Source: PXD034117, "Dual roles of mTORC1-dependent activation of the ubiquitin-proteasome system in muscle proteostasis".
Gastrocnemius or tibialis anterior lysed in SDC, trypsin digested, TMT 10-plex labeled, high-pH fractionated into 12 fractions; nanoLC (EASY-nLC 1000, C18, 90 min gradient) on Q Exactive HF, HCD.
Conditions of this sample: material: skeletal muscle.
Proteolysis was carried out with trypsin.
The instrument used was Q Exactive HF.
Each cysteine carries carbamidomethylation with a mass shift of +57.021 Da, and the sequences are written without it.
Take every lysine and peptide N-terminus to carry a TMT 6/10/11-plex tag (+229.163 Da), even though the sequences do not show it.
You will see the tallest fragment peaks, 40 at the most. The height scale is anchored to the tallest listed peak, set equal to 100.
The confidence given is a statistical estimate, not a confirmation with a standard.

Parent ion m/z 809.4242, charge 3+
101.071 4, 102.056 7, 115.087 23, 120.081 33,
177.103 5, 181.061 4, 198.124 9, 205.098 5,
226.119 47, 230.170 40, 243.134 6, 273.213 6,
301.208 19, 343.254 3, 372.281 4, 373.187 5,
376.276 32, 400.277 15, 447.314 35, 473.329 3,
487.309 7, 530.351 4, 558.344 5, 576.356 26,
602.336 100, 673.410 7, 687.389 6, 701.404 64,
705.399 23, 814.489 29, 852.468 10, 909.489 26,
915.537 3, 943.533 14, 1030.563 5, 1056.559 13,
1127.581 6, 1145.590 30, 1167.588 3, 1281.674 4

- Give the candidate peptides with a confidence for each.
  AVSDVLESDPQFGFEEAK
Reliability: 99%

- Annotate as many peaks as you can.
  - b4, 602.336
- b5, 701.404
- int PQ, 226.119
- intact tag, 230.170
- y2, 447.314
- Imm-F, 120.081
- y1, 376.276
- b9, 1145.590
- b6, 814.489
- y6, 909.489
- y3, 576.356
- y4, 705.399
- b1, 301.208
- b2, 400.277
- b7, 943.533
- y7, 1056.559
- y5, 852.468
- int PQ-28, 198.124
- Imm-E, 102.056
- a5, 673.410
- b3, 487.309
- a1, 273.213
- int LE, 243.134
- b9-18, 1127.581
- y4-18, 687.389
- b8, 1030.563
- int FG, 205.098
- int FG-28, 177.103
- y3-18, 558.344
- int PQF, 373.187
- a2, 372.281
- y9, 1281.674
- Imm-Q, 101.071
- y8-17, 1167.588
- a7, 915.537

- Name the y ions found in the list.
  y1, y2, y3, y4, y5, y6, y7 and y9.